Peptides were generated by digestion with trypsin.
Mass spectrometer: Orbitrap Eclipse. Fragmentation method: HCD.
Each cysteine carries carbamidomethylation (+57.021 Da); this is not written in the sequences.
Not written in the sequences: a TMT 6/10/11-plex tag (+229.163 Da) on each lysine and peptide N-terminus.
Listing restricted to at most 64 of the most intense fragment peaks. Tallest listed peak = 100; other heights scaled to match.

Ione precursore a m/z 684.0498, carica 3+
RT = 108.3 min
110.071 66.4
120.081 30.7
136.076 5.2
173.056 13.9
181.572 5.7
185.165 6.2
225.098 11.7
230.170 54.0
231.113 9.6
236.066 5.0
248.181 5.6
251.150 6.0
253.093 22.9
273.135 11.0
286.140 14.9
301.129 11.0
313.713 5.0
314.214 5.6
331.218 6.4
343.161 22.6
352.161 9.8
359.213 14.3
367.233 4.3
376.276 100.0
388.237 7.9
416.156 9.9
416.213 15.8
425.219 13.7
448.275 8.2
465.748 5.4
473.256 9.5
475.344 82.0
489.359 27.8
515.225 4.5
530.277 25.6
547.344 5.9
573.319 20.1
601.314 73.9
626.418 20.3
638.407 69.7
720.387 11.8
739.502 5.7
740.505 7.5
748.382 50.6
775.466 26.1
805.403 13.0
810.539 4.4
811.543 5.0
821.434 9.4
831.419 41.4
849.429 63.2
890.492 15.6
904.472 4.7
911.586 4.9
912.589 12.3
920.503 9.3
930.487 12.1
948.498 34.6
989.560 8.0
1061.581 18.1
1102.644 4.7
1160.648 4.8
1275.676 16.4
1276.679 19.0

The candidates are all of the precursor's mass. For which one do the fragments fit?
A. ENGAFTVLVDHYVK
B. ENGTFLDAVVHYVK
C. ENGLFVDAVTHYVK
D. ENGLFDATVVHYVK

Answer: A
Ion matches (b and y): 18 for A, 9 for B, 9 for C and 9 for D.

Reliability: 0.99
Peak identities: 110.07: imm(H); 120.08: imm(F); 136.08: imm(Y); 225.10: DH-CO internal; 230.17: intact tag; 253.09: DH internal; 273.14: HY-CO internal; 301.13: HY internal; 331.22: a1; 352.16: VDH internal; 359.21: b1; 376.28: y1; 388.24: y4++; 416.16: DHY internal; 473.26: b2; 475.34: y2; 515.23: VDHY internal; 530.28: b3; 573.32: a4; 601.31: b4; 638.41: y3; 720.39: a5; 748.38: b5; 775.47: y4; 821.43: a6; 831.42: b6-H2O; 849.43: b6; 890.49: y5; 920.50: a7; 930.49: b7-H2O; 948.50: b7; 989.56: y6; 1061.58: b8; 1102.64: y7; 1160.65: b9; 1275.68: b10; 1276.68: b10 isotope